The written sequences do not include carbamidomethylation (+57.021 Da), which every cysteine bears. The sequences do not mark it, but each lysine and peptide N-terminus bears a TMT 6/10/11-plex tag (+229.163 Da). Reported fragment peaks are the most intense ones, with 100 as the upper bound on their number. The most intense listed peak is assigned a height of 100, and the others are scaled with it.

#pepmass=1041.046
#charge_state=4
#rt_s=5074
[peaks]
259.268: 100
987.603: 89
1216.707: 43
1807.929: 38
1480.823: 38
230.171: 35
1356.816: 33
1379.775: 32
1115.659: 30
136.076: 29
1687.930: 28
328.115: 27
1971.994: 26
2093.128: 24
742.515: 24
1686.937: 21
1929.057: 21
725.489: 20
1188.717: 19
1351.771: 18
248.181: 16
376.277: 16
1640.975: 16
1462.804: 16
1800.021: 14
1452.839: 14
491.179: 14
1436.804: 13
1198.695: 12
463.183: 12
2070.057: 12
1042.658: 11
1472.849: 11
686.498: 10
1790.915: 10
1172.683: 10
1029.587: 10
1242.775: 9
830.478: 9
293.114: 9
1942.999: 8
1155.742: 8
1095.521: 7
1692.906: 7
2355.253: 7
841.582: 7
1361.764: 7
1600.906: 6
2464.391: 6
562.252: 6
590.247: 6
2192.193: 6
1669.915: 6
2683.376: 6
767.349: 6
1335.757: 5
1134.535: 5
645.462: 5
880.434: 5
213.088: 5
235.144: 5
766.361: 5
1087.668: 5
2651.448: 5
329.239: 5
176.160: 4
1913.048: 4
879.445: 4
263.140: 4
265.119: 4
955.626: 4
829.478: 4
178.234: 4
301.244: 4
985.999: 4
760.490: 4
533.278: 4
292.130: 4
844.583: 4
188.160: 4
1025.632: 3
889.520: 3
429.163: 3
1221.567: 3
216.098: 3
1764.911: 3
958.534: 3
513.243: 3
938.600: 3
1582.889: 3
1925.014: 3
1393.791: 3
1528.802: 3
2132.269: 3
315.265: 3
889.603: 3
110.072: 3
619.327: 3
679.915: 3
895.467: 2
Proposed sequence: VKWDQTYTPDDYVYEISQDNSLSNVPLRK
Est. probability: 99%
Formula: C179[13C]12H293N42[15N]3O58; Calculated mass: 4160.1675 Da; Matched intensity: 65%; Bonds covered: 23 of 28; From protein: D-alanyl-D-alanine carboxypeptidase DacA (dacA, P08750); Species: Bacillus subtilis; Neutral mass: 4160.155 Da; Stretches of unproven order: W3-D4, P9-D10, S17-D19, L27-R28
Interpreted peaks:
imm. Y 136.076
internal PD 213.088
internal SQ 216.098
cleaved tag 230.171
internal YV-CO 235.144
internal YV 263.140
internal TY 265.119
internal YE 293.114
a1 301.244
internal PDD 328.115
b1 329.239
y1 376.277
internal TPDD 429.163
internal PDDY 491.179
internal PDDYV 590.247
y3 645.462
b2 686.498
y4-NH3 725.489
y4 742.515
y5 841.582
a3 844.583
b11-H2O^2 895.467
y6-NH3 938.600
y6 955.626
b12^2 985.999
b4 987.603
y7-NH3 1025.632
y7 1042.658
a5 1087.668
b5 1115.659
y8 1155.742
a6 1188.717
b6-H2O 1198.695
b6 1216.707
y9 1242.775
a7 1351.771
y10 1356.816
b7-H2O 1361.764
b7 1379.775
b8-H2O 1462.804
b8 1480.823
y12-NH3 1582.889
y13-NH3 1669.915
y13 1686.937
y13 iso1 1687.930
b10 1692.906
b11-NH3 1790.915
y14 1800.021
b11 1807.929
y15 1929.057
b13 2070.057

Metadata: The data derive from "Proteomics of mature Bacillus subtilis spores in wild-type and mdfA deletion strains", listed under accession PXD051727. Organism of origin: Bacillus subtilis PY79. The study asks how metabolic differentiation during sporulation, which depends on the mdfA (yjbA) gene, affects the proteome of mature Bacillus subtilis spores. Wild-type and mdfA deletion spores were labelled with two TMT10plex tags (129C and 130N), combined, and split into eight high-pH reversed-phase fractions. Conditions of this sample: strain: PY79; material: mature spores; extract: high pH reversed-phase peptide fraction; fraction: 5. The peptides come from proteins digested with trypsin. The peptides were measured on Orbitrap Fusion.